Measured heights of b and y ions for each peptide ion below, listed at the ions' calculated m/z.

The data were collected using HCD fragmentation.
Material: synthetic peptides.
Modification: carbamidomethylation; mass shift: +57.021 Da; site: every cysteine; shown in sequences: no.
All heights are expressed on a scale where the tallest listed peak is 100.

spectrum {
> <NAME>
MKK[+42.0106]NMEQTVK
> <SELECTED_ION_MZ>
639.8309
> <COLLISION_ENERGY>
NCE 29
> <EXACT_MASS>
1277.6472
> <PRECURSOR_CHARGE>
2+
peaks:
147.113;30 <y1>
246.181;12 <y2>
260.143;33 <b2>
347.229;13 <y3>
430.248;28 <b3>
466.720;3 <b7++>
475.287;10 <y4>
510.263;3 <y8++>
517.244;4 <b8++>
544.291;3 <b4>
574.311;50 <y9++>
604.330;18 <y5>
675.332;5 <b5>
735.371;13 <y6>
849.413;58 <y7>
932.433;3 <b7>
1019.519;100 <y8>
1033.480;13 <b8>
1132.549;13 <b9>
1147.614;5 <y9>
}

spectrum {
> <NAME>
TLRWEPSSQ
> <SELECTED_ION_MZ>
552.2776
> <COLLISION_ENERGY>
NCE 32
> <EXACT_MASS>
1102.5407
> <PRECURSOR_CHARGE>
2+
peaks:
147.076;55 <y1>
215.139;3 <b2>
234.108;49 <y2>
321.140;5 <y3>
343.685;5 <b5++>
371.240;15 <b3>
392.211;8 <b6++>
418.193;36 <y4>
435.727;3 <b7++>
479.243;3 <b8++>
557.319;8 <b4>
686.362;100 <b5>
783.415;6 <b6>
870.447;40 <b7>
889.416;9 <y7>
957.479;28 <b8>
}

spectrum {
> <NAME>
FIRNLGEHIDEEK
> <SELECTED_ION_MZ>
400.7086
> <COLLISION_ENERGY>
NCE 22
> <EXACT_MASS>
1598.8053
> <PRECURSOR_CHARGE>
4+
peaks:
147.113;7 <y1>
261.160;3 <b2>
276.155;10 <y2>
317.158;2 <y5++>
323.175;1 <b8+++>
385.688;9 <y6++>
399.212;2 <b10+++>
405.198;2 <y3>
447.225;90 <y11+++>
478.720;43 <y8++>
484.259;8 <b8++>
484.920;100 <y12+++>
520.225;10 <y4>
531.304;10 <b4>
535.262;2 <y9++>
598.315;3 <b10++>
633.309;3 <y5>
662.836;5 <b11++>
}

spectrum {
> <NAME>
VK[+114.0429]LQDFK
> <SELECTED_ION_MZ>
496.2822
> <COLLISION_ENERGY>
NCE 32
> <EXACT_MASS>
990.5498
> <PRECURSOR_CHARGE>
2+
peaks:
147.113;32 <y1>
294.181;76 <y2>
342.214;15 <b2>
409.208;21 <y3>
446.748;14 <y6++>
455.298;10 <b3>
537.267;16 <y4>
583.356;3 <b4>
650.351;100 <y5>
698.383;15 <b5>
845.452;2 <b6>
892.489;38 <y6>
}

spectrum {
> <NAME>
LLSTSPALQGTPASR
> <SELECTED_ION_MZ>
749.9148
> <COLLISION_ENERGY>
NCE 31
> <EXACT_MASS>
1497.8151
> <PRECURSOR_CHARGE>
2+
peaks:
175.119;3 <y1>
227.175;20 <b2>
262.151;2 <y2>
314.207;8 <b3>
430.241;21 <y4>
499.275;26 <y10++>
502.287;2 <b5>
531.289;4 <y5>
542.791;4 <y11++>
588.310;28 <y6>
593.315;1 <y12++>
716.369;25 <y7>
829.453;16 <y8>
900.490;9 <y9>
997.543;100 <y10>
1084.575;23 <y11>
1185.622;13 <y12>
1272.654;31 <y13>
}

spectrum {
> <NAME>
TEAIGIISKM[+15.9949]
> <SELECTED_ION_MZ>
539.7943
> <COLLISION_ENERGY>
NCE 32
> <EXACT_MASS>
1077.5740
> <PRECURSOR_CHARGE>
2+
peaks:
166.053;13 <y1>
231.098;100 <b2>
294.148;21 <y2>
302.135;94 <b3>
381.180;43 <y3>
389.231;1 <y7++>
415.219;4 <b4>
472.240;6 <b5>
494.264;32 <y4>
585.324;3 <b6>
607.348;9 <y5>
664.370;68 <y6>
777.454;23 <y7>
848.491;35 <y8>
977.534;1 <y9>
}

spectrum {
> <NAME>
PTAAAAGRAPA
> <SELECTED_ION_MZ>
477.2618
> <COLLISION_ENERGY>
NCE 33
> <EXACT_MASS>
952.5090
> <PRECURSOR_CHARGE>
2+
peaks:
187.108;9 <y2>
199.108;34 <b2>
270.145;23 <b3>
341.182;20 <b4>
348.693;3 <b8++>
384.212;8 <b9++>
412.219;10 <b5>
471.267;28 <y5>
542.305;49 <y6>
613.342;66 <y7>
684.379;60 <y8>
755.416;100 <y9>
767.416;4 <b9>
856.464;61 <y10>
}

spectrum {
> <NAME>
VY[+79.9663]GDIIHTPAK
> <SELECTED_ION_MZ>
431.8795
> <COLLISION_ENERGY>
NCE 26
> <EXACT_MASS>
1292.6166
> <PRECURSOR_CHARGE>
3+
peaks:
147.113;58 <y1>
218.150;13 <y2>
277.158;45 <y5++>
315.203;62 <y3>
333.700;8 <y6++>
343.105;40 <b2>
390.242;17 <y7++>
400.127;5 <b3>
416.250;65 <y4>
439.694;42 <b7++>
447.756;7 <y8++>
476.267;49 <y9++>
490.218;48 <b8++>
515.154;70 <b4>
538.744;8 <b9++>
553.309;61 <y5>
574.263;50 <b10++>
597.781;100 <y10++>
628.238;66 <b5>
666.393;19 <y6>
741.322;23 <b6>
779.477;5 <y7>
878.381;7 <b7>
894.504;2 <y8>
979.428;6 <b8>
}

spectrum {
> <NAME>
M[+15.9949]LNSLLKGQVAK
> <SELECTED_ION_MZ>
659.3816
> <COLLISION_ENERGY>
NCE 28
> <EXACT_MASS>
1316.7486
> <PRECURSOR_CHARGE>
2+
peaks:
147.113;40 <y1>
218.150;60 <y2>
261.127;80 <b2>
375.170;40 <b3>
502.298;80 <y5>
529.322;40 <y10++>
575.286;20 <b5>
630.393;60 <y6>
743.477;80 <y7>
856.561;40 <y8>
943.594;60 <y9>
1057.636;100 <y10>
1100.613;20 <b10>
}

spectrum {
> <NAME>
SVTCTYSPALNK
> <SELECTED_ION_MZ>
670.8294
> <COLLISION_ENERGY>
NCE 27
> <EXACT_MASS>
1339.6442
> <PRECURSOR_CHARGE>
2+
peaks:
147.113;8 <y1>
187.108;67 <b2>
261.156;36 <y2>
288.155;32 <b3>
374.240;12 <y3>
445.277;4 <y4>
448.186;5 <b4>
527.255;23 <y9++>
542.330;67 <y5>
549.234;4 <b5>
577.779;60 <y10++>
627.313;1 <y11++>
629.362;67 <y6>
712.297;2 <b6>
792.425;73 <y7>
799.329;3 <b7>
893.473;100 <y8>
967.419;2 <b9>
1053.503;47 <y9>
1080.503;2 <b10>
1154.551;59 <y10>
}

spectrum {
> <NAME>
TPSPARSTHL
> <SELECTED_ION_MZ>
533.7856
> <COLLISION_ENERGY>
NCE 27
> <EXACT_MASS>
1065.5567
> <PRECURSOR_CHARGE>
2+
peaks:
132.102;6 <y1>
199.108;29 <b2>
269.161;6 <y2>
286.140;15 <b3>
391.219;15 <y7++>
434.735;50 <y8++>
468.238;62 <b9++>
483.262;100 <y9++>
781.432;65 <y7>
798.410;24 <b8>
868.464;59 <y8>
935.469;12 <b9>
}